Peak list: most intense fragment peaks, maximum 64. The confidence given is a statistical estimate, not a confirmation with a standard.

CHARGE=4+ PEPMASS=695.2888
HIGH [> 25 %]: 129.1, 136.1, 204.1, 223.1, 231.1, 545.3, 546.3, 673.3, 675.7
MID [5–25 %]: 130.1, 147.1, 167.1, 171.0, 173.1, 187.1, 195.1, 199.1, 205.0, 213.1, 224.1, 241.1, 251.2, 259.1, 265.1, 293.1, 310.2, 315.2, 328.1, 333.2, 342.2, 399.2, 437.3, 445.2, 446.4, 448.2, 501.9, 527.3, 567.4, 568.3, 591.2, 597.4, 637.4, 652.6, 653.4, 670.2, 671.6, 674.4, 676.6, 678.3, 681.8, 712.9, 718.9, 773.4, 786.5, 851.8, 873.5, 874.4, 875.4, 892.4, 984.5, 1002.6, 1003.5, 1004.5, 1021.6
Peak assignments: immonium Y (136.1), y5 (545.3), y1-H2O (129.1), a2 (231.1), y5 13C (546.3), y6 (673.3), y2 (204.1), y8 (873.5), y3 (333.2), b2-H2O (241.1), y1 (147.1), y3-H2O (315.2), y9 (1002.6), y7 (786.5), b3-H2O (328.1), b2 (259.1), y5-H2O (527.3), y8++ (437.3), y3++ (167.1), y2-NH3 (187.1), b10++ (568.3), y10++ (567.4), y9++ (501.9), y4 (448.2)
Suggested sequence: EESYESSGEHES[+79.9663]LTMESLKPDEGK
ID confidence: 55%
Competing matches: EESYES[+79.9663]SGEHESLTMESLKPDEGK (prob. 15%); EESYESS[+79.9663]GEHESLTMESLKPDEGK (prob. 10%); EES[+79.9663]YESSGEHESLTMESLKPDEGK (prob. 10%)
Taxon: Mus musculus

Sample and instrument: The origin of the sample is Mus musculus. The mass spectrometer was Orbitrap Fusion Lumos. Fragment tolerance: 0.5 m/z.